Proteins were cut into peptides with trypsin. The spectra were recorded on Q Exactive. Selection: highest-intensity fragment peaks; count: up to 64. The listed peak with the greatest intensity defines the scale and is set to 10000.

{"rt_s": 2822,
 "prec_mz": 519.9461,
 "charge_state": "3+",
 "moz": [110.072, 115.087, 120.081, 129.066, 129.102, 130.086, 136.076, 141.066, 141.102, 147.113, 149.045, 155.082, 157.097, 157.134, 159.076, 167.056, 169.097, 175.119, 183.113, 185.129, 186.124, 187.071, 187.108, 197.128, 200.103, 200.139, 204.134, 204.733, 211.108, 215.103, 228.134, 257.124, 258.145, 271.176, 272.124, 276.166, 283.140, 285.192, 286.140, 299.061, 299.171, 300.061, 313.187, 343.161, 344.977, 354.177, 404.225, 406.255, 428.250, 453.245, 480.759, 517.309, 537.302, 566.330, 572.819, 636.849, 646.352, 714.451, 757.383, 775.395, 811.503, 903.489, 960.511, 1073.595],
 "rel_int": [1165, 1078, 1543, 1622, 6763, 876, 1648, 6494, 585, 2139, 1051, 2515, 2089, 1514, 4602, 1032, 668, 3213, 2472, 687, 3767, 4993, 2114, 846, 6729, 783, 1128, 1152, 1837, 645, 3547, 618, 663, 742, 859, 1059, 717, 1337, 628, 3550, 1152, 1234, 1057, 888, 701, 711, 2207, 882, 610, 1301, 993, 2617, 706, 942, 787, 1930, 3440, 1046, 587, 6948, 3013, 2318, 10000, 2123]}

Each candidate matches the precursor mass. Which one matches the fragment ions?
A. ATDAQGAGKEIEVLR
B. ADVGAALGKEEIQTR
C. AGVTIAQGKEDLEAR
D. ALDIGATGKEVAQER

B, i.e. ADVGAALGKEEIQTR.

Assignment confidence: 0.99
What each peak is: y8 960.511 | y6 775.395 | int GAA 200.103 | b2 187.071 | a2 159.076 | int VGA 228.134 | y5 646.352 | y1 175.119 | y4 517.309 | y7 903.489 | y3 404.225 | y9 1073.595 | y12^2+ 636.849 | int VGAA 299.171 | y2 276.166 | int GAAL 313.187 | y8^2+ 480.759 | b4 343.161 | int DVG 272.124 | y10^2+ 572.819 | y9^2+ 537.302 | a3 258.145 | b3 286.140 | int LGKE 428.250 | y6-H2O 757.383